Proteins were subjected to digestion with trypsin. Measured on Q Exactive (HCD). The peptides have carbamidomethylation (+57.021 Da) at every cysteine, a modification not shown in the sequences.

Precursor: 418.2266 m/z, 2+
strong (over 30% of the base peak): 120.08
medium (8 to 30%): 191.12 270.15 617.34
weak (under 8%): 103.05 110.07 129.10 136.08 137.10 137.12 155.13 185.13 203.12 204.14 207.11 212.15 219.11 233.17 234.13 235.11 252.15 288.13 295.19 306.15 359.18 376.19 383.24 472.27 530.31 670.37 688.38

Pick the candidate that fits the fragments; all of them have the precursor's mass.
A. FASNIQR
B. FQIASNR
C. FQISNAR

(A)
Looking at matched b and y ions, we get 5 for A, 2 for B and 1 for C.

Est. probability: 90%
Fragment assignments: 120.08 [immonium F]; 191.12 [a2]; 219.11 [b2]; 288.13 [b3-H2O]; 306.15 [b3]; 530.31 [y4]; 617.34 [y5]; 670.37 [y6-H2O]; 688.38 [y6]